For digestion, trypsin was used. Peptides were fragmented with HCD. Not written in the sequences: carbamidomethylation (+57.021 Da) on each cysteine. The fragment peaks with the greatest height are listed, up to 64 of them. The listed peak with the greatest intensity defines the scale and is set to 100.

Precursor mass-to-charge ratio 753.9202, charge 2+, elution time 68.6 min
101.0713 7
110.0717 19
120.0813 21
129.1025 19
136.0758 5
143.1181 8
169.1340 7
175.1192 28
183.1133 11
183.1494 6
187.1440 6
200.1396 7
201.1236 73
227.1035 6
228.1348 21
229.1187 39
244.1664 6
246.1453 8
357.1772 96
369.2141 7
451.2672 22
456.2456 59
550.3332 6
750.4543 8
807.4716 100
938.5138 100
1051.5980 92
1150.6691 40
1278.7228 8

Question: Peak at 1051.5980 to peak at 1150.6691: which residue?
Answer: The observed gap, 99.0711, agrees with the residue mass of valine (V), 99.0684.

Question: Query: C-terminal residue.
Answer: Residue: arginine (R).

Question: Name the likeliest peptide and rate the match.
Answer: DIQVLMGSLVYLR - 0.99

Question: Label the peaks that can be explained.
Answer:
101.07 → immonium Q
136.08 → immonium Y
175.12 → y1
200.14 → int(QV-CO)
201.12 → a2
228.13 → int(QV)
229.12 → b2
357.18 → b3
451.27 → y3
456.25 → b4
550.33 → y4
750.45 → y6
807.47 → y7
938.51 → y8
1051.60 → y9
1150.67 → y10
1278.72 → y11

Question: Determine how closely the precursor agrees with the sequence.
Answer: m/z calculated: 753.9211. Resulting error: -1.2 ppm.